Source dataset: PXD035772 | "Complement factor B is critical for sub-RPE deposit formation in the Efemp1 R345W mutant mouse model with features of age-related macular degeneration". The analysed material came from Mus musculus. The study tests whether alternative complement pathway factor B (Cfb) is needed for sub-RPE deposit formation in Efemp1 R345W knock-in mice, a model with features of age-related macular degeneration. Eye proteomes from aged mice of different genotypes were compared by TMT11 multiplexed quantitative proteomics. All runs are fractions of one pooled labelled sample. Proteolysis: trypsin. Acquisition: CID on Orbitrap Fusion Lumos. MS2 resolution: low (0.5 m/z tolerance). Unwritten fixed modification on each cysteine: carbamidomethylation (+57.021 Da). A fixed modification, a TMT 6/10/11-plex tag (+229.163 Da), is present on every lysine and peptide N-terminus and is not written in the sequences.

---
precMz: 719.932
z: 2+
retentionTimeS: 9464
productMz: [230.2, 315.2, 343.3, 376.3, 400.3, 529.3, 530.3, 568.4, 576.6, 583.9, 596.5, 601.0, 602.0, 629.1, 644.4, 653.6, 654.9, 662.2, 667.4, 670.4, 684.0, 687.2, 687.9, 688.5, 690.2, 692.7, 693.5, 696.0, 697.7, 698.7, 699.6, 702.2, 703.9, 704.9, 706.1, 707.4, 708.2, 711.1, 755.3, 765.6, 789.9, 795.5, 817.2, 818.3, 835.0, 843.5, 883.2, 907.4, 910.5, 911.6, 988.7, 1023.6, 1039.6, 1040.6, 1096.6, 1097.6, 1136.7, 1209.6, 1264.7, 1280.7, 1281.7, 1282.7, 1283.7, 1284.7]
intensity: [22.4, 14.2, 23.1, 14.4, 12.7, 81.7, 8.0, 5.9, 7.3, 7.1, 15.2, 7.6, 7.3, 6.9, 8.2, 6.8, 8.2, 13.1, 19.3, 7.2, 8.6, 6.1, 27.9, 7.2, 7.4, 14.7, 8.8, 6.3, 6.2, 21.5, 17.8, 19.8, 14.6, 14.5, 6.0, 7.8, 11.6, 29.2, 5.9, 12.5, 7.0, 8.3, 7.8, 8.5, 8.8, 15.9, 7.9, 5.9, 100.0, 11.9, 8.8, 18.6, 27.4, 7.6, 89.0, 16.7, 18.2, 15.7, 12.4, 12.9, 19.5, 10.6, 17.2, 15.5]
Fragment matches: [(529.3, "y4"), (644.4, "y5"), (843.5, "y7"), (1039.6, "y9"), (1096.6, "y10"), (343.3, "b1"), (400.3, "b2"), (596.5, "b4"), (667.4, "b5"), (795.5, "b6"), (910.5, "b7"), (1023.6, "b8"), (1136.7, "b9"), (1264.7, "b10"), (755.3, "y6-NH3"), (315.2, "a1"), (568.4, "a4"), (711.1, "prec-H2O++"), (530.3, "y4 iso1"), (911.6, "b7 iso1"), (1040.6, "y9 iso1"), (1097.6, "y10 iso1")]
Leading candidate: IGPVAQDLLQR
Certainty: 99%
Other contenders: none
Modified residues: only the fixed ones; Calculated monoisotopic mass: 1437.8507 Da; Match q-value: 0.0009; Taxon: Mus musculus